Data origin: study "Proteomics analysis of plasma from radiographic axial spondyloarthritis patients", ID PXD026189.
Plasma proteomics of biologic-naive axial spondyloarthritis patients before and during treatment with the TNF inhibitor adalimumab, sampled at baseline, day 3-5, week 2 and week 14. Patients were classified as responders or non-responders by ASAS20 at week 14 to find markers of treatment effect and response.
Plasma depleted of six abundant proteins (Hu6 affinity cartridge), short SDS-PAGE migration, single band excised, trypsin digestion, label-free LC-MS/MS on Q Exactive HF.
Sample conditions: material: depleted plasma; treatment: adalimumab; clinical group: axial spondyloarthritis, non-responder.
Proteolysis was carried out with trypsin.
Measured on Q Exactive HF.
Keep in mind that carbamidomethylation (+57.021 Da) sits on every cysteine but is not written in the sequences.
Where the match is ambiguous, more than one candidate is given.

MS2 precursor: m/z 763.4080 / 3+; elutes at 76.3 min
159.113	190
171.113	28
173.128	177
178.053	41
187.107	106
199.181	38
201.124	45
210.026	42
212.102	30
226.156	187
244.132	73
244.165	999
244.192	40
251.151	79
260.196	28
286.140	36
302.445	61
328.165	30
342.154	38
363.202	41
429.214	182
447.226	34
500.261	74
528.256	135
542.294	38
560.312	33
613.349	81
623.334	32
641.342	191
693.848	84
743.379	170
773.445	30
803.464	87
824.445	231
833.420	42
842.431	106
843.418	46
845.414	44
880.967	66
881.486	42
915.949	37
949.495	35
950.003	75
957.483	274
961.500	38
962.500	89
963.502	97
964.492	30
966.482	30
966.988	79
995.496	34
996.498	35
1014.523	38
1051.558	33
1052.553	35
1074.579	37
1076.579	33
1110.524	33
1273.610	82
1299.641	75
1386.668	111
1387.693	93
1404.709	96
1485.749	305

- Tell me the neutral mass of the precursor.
  2287.202 Da, found by subtracting 1.00728 from the m/z and multiplying the difference by 3.

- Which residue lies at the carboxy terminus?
  Lysine, i.e. K.

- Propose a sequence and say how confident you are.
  {"SVGFHLPSREFQ[Deamidated]VPTFTIPK": "95%"}

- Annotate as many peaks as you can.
  244.165 y2, 1485.749 b13, 957.483 b17-H2O++, 824.445 y14++, 641.342 b6, 159.113 a2, 226.156 y2-H2O, 743.379 b13++, 528.256 b5, 1386.668 b12, 187.107 b2, 842.431 b15++, 963.502 b9-H2O, 803.464 y7, 693.848 b12++, 613.349 a6, 251.151 int. HL, 950.003 y16++ 13C, 500.261 a5, 244.132 b3, 880.967 y15++, 833.420 b15-H2O++, 1014.523 b18-NH3++, 342.154 int. GFH, 915.949 b16++, 949.495 y16++, 447.226 int. PTFT, 1051.558 y18++, 623.334 b6-H2O, 964.492 b9-NH3, 966.482 b17++

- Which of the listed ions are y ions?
  y2, y7, y14, y15, y16 and y18.

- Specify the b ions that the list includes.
  b2, b3, b5, b6, b12, b13, b15, b16 and b17.

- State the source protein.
  Apolipoprotein B-100 (APOB, P04114), residues 1325 to 1344.

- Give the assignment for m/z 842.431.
  The ion b15++ accounts for m/z 842.431: the first 15 residues (SVGFHLPSREFQVPT), charge 2+.